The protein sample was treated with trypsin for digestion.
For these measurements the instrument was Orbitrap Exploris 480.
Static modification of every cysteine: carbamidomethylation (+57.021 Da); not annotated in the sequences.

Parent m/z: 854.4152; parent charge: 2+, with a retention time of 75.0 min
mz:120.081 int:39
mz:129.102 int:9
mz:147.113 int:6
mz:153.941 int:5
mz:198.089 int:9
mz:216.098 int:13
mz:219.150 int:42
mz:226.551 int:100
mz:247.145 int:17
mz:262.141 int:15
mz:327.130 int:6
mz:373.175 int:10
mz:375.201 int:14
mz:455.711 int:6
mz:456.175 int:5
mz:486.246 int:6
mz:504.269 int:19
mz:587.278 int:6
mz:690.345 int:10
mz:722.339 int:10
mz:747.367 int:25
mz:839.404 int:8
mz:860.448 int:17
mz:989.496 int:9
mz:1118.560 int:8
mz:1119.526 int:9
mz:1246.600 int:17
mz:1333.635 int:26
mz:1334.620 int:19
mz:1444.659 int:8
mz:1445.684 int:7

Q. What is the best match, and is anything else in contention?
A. FVQSGAEELGWLEDK (confidence 0.99)

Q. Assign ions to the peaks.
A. immonium F at 120.081; y1-H2O at 129.102; y1 at 147.113; internal-QS-H2O at 198.089; internal-QS at 216.098; a2 at 219.150; b2 at 247.145; y2 at 262.141; y3-H2O at 373.175; b3 at 375.201; y4 at 504.269; y5 at 690.345; y13-H2O++ at 722.339; y6 at 747.367; y7 at 860.448; y8 at 989.496; y11 at 1246.600; y12 at 1333.635; y13-NH3 at 1444.659